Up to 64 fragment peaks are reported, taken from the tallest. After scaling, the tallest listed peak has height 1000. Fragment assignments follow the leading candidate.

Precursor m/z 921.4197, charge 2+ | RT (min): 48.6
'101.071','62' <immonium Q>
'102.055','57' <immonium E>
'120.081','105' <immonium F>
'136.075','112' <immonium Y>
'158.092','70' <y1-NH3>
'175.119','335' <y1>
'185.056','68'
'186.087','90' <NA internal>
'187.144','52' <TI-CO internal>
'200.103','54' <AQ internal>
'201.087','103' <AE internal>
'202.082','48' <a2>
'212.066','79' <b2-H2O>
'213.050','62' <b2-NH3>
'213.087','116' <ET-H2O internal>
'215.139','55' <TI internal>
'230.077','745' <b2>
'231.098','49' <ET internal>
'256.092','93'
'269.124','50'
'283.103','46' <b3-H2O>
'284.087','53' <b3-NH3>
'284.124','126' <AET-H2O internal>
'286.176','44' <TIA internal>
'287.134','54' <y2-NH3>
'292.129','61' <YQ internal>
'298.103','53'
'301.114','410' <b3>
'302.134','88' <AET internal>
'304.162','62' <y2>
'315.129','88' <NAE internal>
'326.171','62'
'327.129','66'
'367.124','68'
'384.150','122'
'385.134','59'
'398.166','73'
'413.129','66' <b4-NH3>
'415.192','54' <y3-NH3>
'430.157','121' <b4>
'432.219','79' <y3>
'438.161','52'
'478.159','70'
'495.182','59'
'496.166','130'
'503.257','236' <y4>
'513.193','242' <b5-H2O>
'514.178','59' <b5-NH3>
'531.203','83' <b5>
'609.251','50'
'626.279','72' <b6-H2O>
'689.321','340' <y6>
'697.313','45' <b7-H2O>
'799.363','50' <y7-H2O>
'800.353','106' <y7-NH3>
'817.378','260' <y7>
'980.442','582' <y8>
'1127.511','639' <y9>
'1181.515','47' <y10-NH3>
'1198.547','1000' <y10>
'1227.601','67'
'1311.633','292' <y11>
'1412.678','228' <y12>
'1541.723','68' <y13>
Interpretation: DNAETIAFYQGEAQER
Confidence in the match: 99%
Could also be: none
Calculated monoisotopic mass: 1840.8228 Da
Precursor error: +1.1 ppm
Matched intensity: 87%
Backbone bonds with an ion: 13 of 15
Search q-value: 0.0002
Observed mass: 1840.825 Da

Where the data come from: Species sampled: Synechococcus elongatus PCC 7942 = FACHB-805. Sample details: strain: PCC 7942; material: isolated thylakoid membranes; genotype: wild type; medium: BG11; treatment: growth light (40 µmol photons m-2 s-1); time: 14 days. Cleavage enzyme: trypsin. The instrument in this experiment was Q Exactive.